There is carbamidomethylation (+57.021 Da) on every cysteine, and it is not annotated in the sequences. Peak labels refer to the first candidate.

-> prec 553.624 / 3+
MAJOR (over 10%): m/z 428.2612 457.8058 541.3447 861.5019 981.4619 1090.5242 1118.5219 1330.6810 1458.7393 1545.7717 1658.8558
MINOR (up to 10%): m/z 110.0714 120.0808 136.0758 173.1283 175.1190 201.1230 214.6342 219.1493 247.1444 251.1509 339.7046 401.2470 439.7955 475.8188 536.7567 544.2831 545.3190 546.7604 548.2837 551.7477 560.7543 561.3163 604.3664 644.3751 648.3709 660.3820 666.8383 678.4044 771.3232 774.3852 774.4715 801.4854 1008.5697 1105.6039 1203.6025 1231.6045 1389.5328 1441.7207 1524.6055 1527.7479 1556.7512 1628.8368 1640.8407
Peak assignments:
  175.1190 y1
  428.2612 y4
  214.6342 y4(2+)
  541.3447 y5
  678.4044 y6
  339.7046 y6(2+)
  1330.6810 y11
  1458.7393 y12
  1545.7717 y13
  201.1230 b2
  771.3232 b6
  981.4619 b8
  1118.5219 b9
  1231.6045 b10
  1441.7207 y12-17
  173.1283 a2
  1090.5242 a9
  1203.6025 a10
  1658.8558 precursor
  251.1509 int. LH
  110.0714 Imm-H
  136.0758 Imm-Y
Best candidate: LSQYQEPLHLPGVR with a sodium ion in place of a proton (+21.982 Da) (unlocalised) (0.90)
Source protein: Propionyl-CoA carboxylase alpha chain, mitochondrial (PCCA, P05165) | Organism: Homo sapiens

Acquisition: The sample was taken from Homo sapiens. Affinity purification-mass spectrometry of Twin-Strep-tagged PD-1 expressed in Jurkat T cells to define the PD-1 interactome after contact with Raji B cells, with or without PD-L1 and the superantigen SEE. Cells were lysed before or 2 and 5 min after contact, with untagged PD-1 Jurkat cells as specificity controls, in three biological replicates. The runs here are peak lists from data-dependent runs used for spectral library building. Proteins were cut into peptides with trypsin. Instrument | Orbitrap Fusion Lumos. Multiply charged fragments may be listed at their singly charged m/z, since the data were charge-deconvoluted.